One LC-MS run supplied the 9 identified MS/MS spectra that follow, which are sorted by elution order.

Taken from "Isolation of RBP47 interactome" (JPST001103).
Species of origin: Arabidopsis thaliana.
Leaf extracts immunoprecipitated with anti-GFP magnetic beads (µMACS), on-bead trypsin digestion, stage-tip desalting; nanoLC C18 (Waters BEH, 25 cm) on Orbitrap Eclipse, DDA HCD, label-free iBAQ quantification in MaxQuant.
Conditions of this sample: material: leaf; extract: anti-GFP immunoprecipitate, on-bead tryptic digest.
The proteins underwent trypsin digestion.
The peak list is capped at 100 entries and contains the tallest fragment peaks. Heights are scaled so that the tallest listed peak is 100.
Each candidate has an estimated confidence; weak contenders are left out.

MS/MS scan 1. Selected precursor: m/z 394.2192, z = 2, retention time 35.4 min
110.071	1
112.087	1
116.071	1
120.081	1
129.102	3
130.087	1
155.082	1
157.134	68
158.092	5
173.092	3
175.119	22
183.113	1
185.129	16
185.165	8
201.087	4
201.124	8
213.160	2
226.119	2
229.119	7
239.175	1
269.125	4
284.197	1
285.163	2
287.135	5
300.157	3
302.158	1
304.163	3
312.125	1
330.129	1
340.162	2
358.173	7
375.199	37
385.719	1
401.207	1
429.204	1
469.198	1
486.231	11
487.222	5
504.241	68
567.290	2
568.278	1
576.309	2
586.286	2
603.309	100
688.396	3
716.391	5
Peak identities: 112.09: immonium R-NH3 | 157.13: a2 | 158.09: y1-NH3 | 173.09: internal EA-CO | 175.12: y1 | 185.13: b2 | 185.17: internal LV-CO | 201.09: internal EA | 201.12: internal VE-CO | 213.16: internal LV | 229.12: internal VE | 284.20: b3 | 287.14: y2-NH3 | 300.16: internal VEA | 302.16: y5^2 | 304.16: y2 | 330.13: internal EAE | 358.17: y3-NH3 | 375.20: y3 | 486.23: y4-H2O | 504.24: y4 | 586.29: y5-NH3 | 603.31: y5 | 716.39: y6
Suggested sequence: ALVEAER
How sure: 0.99
Other possibilities: none found

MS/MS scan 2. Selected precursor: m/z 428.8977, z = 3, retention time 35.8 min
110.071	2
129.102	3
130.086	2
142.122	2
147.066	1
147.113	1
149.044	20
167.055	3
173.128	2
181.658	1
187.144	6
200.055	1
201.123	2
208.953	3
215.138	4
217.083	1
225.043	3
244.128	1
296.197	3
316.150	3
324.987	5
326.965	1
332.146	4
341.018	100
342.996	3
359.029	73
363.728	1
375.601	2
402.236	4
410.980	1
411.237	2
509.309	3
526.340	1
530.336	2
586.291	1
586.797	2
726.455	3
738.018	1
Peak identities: 129.10: y1-H2O | 130.09: y1-NH3 | 147.11: y1 | 173.13: a2 | 201.12: b2 | 316.15: b3 | 363.73: y7^2 | 402.24: y4 | 530.34: y5 | 586.29: y11^2 | 586.80: y11^2 M+1 | 726.46: y7
Suggested sequence: ISDENPVKPASK
How sure: 0.90
Other possibilities: none found

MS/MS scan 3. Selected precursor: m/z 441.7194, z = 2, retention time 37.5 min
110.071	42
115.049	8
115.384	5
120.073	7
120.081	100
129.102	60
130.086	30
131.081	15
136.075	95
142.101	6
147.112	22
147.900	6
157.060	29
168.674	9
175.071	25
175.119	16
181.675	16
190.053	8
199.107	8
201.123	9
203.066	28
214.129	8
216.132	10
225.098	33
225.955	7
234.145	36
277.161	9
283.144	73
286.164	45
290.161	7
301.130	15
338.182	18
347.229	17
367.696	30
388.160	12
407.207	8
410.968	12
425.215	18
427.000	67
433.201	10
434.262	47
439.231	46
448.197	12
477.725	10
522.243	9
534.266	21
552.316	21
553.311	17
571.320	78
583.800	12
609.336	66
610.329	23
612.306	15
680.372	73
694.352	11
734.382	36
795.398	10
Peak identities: 136.08: immonium Y | 175.07: a2 | 175.12: y1 | 203.07: b2 | 338.18: y2 | 433.20: precursor-NH3^2 | 439.23: y3 | 552.32: y4 | 609.34: y5 | 680.37: y6 | 795.40: y7
Suggested sequence: SDAGITYR
How sure: 0.99
Other possibilities: none found
Further peaks fit a co-eluting peptide: FYHSLSK (2+, m/z 441.23): 147.11: y1 | 234.15: y2 | 347.23: y3 | 434.26: y4 | 448.20: b3 | 571.32: y5 | 734.38: y6

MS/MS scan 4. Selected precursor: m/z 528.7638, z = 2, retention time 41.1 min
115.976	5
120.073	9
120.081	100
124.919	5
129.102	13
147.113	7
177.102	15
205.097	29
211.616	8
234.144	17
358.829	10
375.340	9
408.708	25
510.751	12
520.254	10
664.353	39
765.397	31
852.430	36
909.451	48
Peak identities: 120.08: immonium F | 129.10: y1-H2O | 147.11: y1 | 177.10: a2 | 205.10: b2 | 234.14: y2 | 520.25: precursor-NH3^2 | 664.35: y6 | 765.40: y7 | 852.43: y8 | 909.45: y9
Suggested sequence: FGSTSETLSK
How sure: 0.99
Other possibilities: none found

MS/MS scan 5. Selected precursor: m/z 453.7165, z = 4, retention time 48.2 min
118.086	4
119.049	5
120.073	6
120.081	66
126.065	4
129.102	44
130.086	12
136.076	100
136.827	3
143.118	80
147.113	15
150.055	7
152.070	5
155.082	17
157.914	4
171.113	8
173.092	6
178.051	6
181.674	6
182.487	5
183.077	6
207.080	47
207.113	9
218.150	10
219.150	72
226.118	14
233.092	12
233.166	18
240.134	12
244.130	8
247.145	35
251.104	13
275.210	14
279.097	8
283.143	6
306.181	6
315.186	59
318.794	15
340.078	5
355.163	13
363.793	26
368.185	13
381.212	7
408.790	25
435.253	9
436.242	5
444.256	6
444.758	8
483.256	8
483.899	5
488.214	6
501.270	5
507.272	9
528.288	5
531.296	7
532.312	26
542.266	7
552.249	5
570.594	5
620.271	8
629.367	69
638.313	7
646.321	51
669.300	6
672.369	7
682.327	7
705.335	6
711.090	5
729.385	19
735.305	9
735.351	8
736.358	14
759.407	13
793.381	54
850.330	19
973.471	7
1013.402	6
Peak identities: 120.08: immonium F | 129.10: y1-H2O | 130.09: y1-NH3 | 136.08: immonium Y | 143.12: a2 | 147.11: y1 | 171.11: b2 | 226.12: internal PGA | 275.21: y2 | 306.18: a3 | 315.19: y6^2 | 355.16: internal PGAE | 483.26: internal PGAEK | 532.31: y5 | 552.25: y10-NH3^2 | 629.37: y6 | 682.33: y12^2 | 973.47: y9
Suggested sequence: GIYDDKFNDDPGAEKK
How sure: 0.90
Other possibilities: none found

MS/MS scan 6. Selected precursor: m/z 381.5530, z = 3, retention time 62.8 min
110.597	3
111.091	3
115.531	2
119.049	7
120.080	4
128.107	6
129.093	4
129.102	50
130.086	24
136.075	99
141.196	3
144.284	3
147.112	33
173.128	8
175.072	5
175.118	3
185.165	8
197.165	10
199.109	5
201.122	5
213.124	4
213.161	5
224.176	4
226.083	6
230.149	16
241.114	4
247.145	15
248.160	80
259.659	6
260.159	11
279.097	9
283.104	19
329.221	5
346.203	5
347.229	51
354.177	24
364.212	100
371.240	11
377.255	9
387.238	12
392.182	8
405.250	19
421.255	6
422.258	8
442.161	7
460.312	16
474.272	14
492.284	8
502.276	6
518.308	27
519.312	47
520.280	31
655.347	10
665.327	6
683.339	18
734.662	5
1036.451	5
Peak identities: 129.10: y1-H2O | 130.09: y1-NH3 | 136.08: immonium Y | 147.11: y1 | 173.13: internal VT-CO | 185.17: internal LV-CO | 201.12: internal VT | 213.16: internal LV | 224.18: b2-H2O | 230.15: y2-H2O | 248.16: y2 | 279.10: internal YD | 329.22: y3-H2O | 347.23: y3 | 377.26: a3 | 387.24: b3-H2O | 392.18: internal LYD | 405.25: b3 | 442.16: internal YDY | 460.31: y4 | 492.28: a4 | 520.28: b4 | 655.35: a5 | 665.33: b5-H2O | 683.34: b5
Suggested sequence: KLYDYLVTK
How sure: 0.99
Other possibilities: none found

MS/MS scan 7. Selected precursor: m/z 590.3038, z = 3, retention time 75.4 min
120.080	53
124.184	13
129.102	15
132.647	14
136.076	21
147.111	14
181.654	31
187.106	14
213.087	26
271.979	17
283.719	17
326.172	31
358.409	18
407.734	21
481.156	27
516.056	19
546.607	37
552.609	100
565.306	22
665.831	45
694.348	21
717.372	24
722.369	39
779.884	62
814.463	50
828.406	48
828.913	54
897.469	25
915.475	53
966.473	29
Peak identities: 129.10: y1-H2O | 147.11: y1 | 326.17: b3 | 407.73: y7^2 | 552.61: y15^3 | 665.83: y12^2 | 722.37: y13^2 | 779.88: y14^2 | 814.46: y7 | 828.41: y15^2 | 828.91: y15^2 M+1
Suggested sequence: IPDLGDENTPLKDVDK
How sure: 0.90
Other possibilities: none found

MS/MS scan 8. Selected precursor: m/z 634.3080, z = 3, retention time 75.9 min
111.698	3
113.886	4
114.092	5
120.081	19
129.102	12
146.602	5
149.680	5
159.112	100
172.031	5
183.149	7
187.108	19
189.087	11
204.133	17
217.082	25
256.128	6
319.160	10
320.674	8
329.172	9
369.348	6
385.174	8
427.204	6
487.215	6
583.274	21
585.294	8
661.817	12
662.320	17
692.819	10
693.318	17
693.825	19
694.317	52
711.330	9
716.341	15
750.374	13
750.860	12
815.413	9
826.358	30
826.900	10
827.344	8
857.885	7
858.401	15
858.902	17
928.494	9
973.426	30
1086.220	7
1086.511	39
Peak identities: 120.08: immonium F | 129.10: y1-H2O | 487.22: y8^2 | 583.27: y5 | 585.29: b5 | 693.32: y6-H2O | 711.33: y6 | 716.34: b6 | 815.41: b7 | 826.36: y7 | 928.49: b8 | 973.43: y8 | 1086.51: y9
Suggested sequence: EKVNNMVLFDQGTYDK
How sure: 0.90
Other possibilities: none found

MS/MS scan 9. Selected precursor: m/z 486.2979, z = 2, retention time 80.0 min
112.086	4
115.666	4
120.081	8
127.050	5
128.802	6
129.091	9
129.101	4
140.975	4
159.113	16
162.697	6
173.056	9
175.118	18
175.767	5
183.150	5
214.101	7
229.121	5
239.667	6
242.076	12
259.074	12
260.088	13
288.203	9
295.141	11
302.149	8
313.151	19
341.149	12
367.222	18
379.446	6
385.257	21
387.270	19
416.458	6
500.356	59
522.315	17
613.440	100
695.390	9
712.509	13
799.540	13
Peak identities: 112.09: immonium R-NH3 | 173.06: b2 | 175.12: y1 | 242.08: b3-H2O | 260.09: b3 | 288.20: y2 | 341.15: b4-H2O | 387.27: y3 | 500.36: y4 | 613.44: y5 | 712.51: y6 | 799.54: y7
Suggested sequence: GDSVIIVLR
How sure: 0.99
Other possibilities: none found